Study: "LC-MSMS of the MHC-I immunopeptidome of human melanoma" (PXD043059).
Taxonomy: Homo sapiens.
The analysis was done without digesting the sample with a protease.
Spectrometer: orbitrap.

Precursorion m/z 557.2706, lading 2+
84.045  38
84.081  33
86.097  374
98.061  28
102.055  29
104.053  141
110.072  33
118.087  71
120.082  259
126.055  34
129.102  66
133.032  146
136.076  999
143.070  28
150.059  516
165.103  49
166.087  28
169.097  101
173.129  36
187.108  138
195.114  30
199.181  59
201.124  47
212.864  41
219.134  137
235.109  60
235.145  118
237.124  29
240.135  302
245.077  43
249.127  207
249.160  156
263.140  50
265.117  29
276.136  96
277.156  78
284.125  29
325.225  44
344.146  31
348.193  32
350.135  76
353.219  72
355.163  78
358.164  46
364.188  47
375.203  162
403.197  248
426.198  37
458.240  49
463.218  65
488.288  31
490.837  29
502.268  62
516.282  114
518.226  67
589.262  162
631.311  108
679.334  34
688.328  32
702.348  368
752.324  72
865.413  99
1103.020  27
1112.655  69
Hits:
#1 IYADPAAYVM [99%]
Molecular formula: C52H76N10O15S
Mass error: +4.9 ppm
Residues whose order the peaks leave open: I1-Y2, P5-A6
Fragment assignments: y1 +M at 150.06, y2 +V at 249.13, b2 +IY at 277.16, b3 +A at 348.19, b4 +D at 463.22, b6 +PA at 631.31, b7 +A at 702.35, b8 +Y at 865.41, a2 at 249.16, int. PA at 169.10, int. YA at 235.11, int. YV-CO at 235.15, int. PAA at 240.14, int. YV at 263.14, int. ADP at 284.13, int. YAD at 350.14, int. ADPA at 355.16, int. PAAY at 403.20, int. PAAYV at 502.27, immonium L/I at 86.10, immonium M at 104.05, immonium Y at 136.08